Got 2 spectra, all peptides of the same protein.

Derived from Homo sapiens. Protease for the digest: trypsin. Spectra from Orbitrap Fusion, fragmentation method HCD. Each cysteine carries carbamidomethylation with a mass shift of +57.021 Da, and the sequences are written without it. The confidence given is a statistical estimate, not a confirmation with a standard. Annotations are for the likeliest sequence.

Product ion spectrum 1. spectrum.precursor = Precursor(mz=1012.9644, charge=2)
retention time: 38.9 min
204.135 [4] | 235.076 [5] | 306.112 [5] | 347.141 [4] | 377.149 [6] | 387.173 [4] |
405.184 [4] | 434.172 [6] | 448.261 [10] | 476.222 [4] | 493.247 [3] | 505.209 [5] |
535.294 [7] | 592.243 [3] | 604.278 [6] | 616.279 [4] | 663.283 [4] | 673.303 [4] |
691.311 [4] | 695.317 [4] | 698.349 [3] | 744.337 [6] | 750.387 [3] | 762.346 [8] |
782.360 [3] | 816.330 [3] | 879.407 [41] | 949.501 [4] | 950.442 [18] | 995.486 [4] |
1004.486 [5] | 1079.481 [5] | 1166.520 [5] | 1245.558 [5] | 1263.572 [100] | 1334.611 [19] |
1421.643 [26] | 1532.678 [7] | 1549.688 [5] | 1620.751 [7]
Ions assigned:
204.135,y2
235.076,internal SM[Oxidation]
306.112,internal ASM[Oxidation]
347.141,internal M[Oxidation]AQ
377.149,internal ASM[Oxidation]A
387.173,b4-H2O
405.184,b4
434.172,internal SM[Oxidation]AQ
448.261,y4
476.222,b5
535.294,y5
604.278,b6
673.303,b7-H2O
691.311,b7
695.317,y6
698.349,b8-CH4SO
744.337,b8-H2O
762.346,b8
782.360,y7
879.407,y8
950.442,y9
1079.481,y10
1166.520,y11
1245.558,y12-H2O
1263.572,y12
1334.611,y13
1421.643,y14
1532.678,y15-NH3
1549.688,y15
1620.751,y16
Sequence: VASM[Oxidation]AQSAPSEAPSCSPFGK
Reliability: firm
Competing matches: -

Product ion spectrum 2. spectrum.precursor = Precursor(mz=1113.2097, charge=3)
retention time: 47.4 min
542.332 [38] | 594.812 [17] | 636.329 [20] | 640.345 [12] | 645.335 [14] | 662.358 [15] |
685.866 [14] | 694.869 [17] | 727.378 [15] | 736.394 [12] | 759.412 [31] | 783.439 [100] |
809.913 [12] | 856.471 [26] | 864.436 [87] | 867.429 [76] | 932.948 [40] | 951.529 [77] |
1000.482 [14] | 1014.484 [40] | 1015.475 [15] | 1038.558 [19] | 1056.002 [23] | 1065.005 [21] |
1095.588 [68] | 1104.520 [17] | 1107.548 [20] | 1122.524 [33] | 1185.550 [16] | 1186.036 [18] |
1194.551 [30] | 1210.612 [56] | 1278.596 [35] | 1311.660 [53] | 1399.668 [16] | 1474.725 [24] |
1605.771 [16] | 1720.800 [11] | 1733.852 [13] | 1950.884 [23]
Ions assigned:
542.332,y5
594.812,b11++
636.329,b12-H2O++
640.345,b6
645.335,b12++
685.866,b13-H2O++
694.869,b13++
727.378,b7
736.394,b14-H2O++
783.439,y8
809.913,b15++
864.436,b8
867.429,b16++
932.948,b17++
951.529,y10
1014.484,b18++
1038.558,y11
1056.002,b19-H2O++
1065.005,b19++
1095.588,y12
1107.548,precursor-NH3+++
1185.550,b22-NH3++
1733.852,b16
Sequence: SRPEAVSHPLNTVTEDMYTNGSPAPGSPAQVK
Reliability: firm
Competing matches: -

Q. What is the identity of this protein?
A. 55 kDa erythrocyte membrane protein (MPP1, Q00013).

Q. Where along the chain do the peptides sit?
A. SRPEAVSHPLNTVTEDMYTNGSPAPGSPAQVK (31-62), VASMAQSAPSEAPSCSPFGK (228-247).

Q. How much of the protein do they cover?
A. Of 466 residues, they cover 52 (11%).